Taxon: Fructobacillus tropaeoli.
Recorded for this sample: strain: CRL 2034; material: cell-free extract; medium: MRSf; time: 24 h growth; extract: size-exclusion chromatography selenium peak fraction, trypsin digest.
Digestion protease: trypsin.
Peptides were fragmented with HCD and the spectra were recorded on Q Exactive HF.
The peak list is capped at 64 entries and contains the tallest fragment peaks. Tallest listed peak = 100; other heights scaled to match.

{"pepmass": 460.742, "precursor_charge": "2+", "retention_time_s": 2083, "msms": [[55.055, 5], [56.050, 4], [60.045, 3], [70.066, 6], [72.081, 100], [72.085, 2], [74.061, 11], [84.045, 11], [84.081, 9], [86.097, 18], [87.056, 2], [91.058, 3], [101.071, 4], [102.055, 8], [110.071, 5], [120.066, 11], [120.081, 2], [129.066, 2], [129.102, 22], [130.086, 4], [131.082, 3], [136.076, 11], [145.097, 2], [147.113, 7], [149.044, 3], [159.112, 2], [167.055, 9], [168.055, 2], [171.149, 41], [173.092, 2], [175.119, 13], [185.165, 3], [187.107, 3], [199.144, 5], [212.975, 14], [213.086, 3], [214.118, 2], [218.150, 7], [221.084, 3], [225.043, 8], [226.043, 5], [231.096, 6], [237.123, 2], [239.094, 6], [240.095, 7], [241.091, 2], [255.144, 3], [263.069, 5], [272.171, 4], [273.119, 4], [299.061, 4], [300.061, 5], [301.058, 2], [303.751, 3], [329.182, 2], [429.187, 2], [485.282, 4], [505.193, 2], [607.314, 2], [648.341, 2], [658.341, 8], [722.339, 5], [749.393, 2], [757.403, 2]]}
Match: VVDM(+15.99)LEAK
Probability correct: 0.99
PTMs: oxidation on M4; Order not fixed by the main ion series: M4-E6
Fragment annotation: y1 at 147.113, y2 at 218.150, y5 at 607.314, y6 at 722.339, b2 at 199.144, y1-H2O at 129.102, y1-NH3 at 130.086, y3-H2O at 329.182, y6-CH4SO at 658.341, a2 at 171.149, internal-DM(+15.99) at 263.069, internal-DM(+15.99)LE at 505.193, imm(V) at 72.081, imm(E-H2O) at 84.045, imm(K-NH3) at 84.081, imm(L/I) at 86.097, imm(E) at 102.055